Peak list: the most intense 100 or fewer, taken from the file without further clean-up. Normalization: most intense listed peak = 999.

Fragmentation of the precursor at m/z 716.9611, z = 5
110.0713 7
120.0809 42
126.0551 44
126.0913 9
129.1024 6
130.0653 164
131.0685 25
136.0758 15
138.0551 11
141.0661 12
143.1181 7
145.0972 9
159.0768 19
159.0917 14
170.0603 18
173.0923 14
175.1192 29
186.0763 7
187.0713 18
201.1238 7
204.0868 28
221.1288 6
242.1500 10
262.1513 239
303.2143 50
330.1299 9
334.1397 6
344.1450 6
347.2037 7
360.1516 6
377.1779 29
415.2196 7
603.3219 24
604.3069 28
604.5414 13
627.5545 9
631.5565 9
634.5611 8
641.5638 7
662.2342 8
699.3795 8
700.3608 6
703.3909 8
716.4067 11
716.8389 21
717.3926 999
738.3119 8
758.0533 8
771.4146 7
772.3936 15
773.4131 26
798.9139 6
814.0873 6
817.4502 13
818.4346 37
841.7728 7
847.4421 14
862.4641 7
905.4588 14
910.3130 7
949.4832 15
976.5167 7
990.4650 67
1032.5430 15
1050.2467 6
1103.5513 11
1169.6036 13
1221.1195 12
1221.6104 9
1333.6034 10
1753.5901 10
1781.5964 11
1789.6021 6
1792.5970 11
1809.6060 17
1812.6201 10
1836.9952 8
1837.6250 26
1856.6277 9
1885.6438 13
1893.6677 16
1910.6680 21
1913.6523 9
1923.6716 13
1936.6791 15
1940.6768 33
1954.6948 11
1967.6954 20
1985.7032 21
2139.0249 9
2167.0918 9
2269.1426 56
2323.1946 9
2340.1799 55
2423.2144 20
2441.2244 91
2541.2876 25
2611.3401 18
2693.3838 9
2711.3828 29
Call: GEFTGTYITAVTATSN(deam)EIKESPLHGTQNTIN(deam)KR
Match confidence: leaning, 70%
Runners-up: GEFTGTYITAVTATSN(deam)EIKESPLHGTQ(deam)NTINKR, doubtful, 10%; GEFTGTYITAVTATSN(deam)EIKESPLHGTQN(deam)TINKR, doubtful, 10%
Protein: Avidin (AVD, P02701); Species: Gallus gallus
Assigned peaks (first sequence):
H immonium	110.0713
F immonium	120.0809
Y immonium	136.0758
a2	159.0768
y1	175.1192
b2	187.0713
y2	303.2143
b3	334.1397
b7-H2O	738.3119
y23 3+	847.4421
y15 2+	862.4641
y9	1032.5430
y10	1169.6036
y22 2+	1221.1195
y16	1836.9952
y20	2269.1426
y21	2340.1799
y22-H2O	2423.2144
y22	2441.2244
y24	2611.3401

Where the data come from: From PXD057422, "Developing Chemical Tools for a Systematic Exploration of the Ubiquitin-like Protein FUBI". Derived from Homo sapiens. Experimental condition: strain: HEK293T; material: cell lysate pulldown; extract: neutravidin affinity pulldown. The digest was prepared with trypsin. Acquisition instrument: Orbitrap Exploris 480. Multiply charged fragments may be listed at their singly charged m/z, since the data were charge-deconvoluted.